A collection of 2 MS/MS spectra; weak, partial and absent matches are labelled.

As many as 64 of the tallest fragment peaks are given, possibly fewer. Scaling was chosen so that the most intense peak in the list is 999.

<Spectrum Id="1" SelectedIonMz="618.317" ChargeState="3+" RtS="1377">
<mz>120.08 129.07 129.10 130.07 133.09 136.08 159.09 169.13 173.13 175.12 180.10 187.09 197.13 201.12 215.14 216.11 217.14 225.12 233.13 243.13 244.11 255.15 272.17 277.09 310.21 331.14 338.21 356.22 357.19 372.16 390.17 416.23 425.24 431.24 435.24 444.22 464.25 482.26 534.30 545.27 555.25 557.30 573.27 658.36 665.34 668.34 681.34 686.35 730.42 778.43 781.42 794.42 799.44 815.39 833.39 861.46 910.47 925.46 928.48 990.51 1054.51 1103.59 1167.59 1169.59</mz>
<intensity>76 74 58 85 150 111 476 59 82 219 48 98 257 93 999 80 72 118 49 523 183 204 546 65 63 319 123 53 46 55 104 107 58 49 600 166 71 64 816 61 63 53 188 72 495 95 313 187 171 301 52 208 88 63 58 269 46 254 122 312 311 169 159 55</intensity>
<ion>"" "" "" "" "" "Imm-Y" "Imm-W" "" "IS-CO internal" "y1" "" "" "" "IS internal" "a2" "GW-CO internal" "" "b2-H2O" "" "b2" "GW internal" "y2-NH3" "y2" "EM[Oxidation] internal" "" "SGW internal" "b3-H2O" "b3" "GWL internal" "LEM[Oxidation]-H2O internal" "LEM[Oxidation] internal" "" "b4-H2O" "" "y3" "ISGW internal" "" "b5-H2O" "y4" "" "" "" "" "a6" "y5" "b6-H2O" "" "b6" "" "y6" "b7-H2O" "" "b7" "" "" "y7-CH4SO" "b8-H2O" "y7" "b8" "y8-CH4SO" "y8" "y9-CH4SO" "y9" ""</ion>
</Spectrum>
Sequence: EIISGWLEM[Oxidation]LMVYPR (prob. 75%); alternatively EIISGWLEMLM[Oxidation]VYPR (prob. 20%)
Too few site-determining ions to place the modification firmly.

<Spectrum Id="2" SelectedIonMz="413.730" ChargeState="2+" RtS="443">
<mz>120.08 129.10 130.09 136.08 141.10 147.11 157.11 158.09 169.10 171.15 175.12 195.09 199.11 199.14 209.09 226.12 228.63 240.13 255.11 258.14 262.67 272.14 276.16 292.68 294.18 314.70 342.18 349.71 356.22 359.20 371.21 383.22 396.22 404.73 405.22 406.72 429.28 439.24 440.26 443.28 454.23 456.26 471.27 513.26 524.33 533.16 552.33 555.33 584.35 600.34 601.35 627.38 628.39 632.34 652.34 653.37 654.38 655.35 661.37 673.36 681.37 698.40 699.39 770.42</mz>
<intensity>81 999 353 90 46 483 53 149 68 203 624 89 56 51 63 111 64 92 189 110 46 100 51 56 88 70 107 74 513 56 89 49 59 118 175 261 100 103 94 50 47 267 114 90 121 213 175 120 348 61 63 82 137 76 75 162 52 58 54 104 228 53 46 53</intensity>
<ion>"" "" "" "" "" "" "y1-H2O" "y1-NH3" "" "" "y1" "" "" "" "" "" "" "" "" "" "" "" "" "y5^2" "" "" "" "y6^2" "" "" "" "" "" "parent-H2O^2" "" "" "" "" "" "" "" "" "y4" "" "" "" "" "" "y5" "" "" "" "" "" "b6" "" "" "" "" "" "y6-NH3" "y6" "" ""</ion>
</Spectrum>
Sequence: QNLQPAR (prob. 65%)

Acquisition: Sample details: strain: H9c2. Peptides were produced with trypsin as the protease. The fragmentation method was HCD.